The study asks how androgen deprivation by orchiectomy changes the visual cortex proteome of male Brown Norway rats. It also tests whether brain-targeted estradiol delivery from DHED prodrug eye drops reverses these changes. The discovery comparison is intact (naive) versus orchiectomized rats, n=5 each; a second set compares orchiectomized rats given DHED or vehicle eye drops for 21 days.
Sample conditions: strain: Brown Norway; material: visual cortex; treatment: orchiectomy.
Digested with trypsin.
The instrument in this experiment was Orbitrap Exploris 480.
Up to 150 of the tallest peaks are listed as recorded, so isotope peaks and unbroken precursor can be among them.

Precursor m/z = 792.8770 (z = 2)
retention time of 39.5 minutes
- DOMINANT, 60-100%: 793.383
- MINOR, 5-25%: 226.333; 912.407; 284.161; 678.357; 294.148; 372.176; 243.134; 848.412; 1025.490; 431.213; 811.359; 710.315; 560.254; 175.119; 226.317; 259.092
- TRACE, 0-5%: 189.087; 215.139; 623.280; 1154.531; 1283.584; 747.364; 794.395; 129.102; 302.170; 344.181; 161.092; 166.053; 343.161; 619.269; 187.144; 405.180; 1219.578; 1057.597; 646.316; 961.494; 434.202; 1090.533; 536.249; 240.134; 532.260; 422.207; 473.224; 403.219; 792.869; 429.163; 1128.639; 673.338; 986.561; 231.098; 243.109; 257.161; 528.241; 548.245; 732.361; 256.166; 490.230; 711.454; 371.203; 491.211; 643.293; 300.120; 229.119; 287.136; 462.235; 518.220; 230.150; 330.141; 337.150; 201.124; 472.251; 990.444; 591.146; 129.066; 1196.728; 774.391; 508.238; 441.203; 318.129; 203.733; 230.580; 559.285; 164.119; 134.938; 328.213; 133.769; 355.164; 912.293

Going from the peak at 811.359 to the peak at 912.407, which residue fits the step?
The match is threonine (T): gap 101.048, residue mass 101.048.

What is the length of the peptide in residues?
14 amino acid residues.

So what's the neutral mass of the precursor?
1583.739 Da, calculated as (m/z − 1.00728) × 2.

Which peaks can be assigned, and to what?
166.053 = y1 +M(+15.99); 294.148 = y2 +K; 422.207 = y3 +Q; 536.249 = y4 +N; 623.280 = y5 +S; 710.315 = y6 +S; 811.359 = y7 +T; 912.407 = y8 +T; 1025.490 = y9 +I; 1154.531 = y10 +E; 1283.584 = y11 +E; 189.087 = b2 +ST; 302.170 = b3 +I; 431.213 = b4 +E; 560.254 = b5 +E; 673.338 = b6 +I; 774.391 = b7 +T; 230.150 = y2-CH4SO; 405.180 = y3-NH3; 472.251 = y4-CH4SO; 559.285 = y5-CH4SO; 646.316 = y6-CH4SO; 747.364 = y7-CH4SO; 848.412 = y8-CH4SO; 961.494 = y9-CH4SO; 1090.533 = y10-CH4SO; 1219.578 = y11-CH4SO; 284.161 = b3-H2O; 161.092 = a2; 403.219 = a4; 532.260 = a5; 792.869 = precursor++; 187.144 = TI-CO internal; 215.139 = TI internal; 231.098 = EE-CO internal; 243.109 = NQ internal; 243.134 = IE internal; 257.161 = QK internal; 259.092 = EE internal; 330.141 = SNQ internal; 344.181 = TIE internal; 371.203 = NQK internal; 372.176 = IEE internal; 473.224 = TIEE internal

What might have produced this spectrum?
STIEEITTSSNQKM(+15.99), 0.99

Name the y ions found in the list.
y1, y2, y3, y4, y5, y6, y7, y8, y9, y10 and y11.

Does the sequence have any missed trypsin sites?
The number of missed sites is 1: after K13.